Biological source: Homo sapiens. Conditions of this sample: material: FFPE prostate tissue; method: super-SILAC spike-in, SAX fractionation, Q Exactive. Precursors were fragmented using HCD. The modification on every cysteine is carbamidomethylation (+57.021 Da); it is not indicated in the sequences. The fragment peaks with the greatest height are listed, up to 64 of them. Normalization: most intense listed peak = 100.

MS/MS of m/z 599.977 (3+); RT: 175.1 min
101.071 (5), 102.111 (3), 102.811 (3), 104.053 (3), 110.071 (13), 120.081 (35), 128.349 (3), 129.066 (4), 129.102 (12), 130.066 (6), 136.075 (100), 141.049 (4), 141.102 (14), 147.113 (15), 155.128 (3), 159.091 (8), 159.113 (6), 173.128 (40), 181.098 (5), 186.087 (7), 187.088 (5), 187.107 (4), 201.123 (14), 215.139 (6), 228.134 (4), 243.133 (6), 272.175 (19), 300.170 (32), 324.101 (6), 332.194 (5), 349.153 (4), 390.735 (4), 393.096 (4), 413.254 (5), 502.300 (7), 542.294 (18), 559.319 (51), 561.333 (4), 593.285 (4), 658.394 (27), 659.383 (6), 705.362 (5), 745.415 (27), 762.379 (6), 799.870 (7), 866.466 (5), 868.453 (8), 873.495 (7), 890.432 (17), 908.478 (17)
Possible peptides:
  IWLEYGQYSVGGIGQK | 0.99
Modifications: none; Protein: Spliceosome associated factor 3, U4/U6 recycling protein (SART3, Q15020); Position in protein: 185-200; Observed mass: 1796.909 Da
Fragment matches: immonium Q 101.071 | y1-18 129.102 | immonium Y 136.075 | y1 147.113 | immonium W 159.091 | internal-SV-28 159.113 | internal-GQ 186.087 | internal-SV 187.107 | internal-LE-28 215.139 | internal-GGI 228.134 | internal-LE 243.133 | a2 272.175 | b2 300.170 | y3 332.194 | internal-YGQ 349.153 | b3 413.254 | y5 502.300 | b4 542.294 | y6 559.319 | y7 658.394 | b5 705.362 | y8 745.415 | b6 762.379 | b7 890.432 | y9 908.478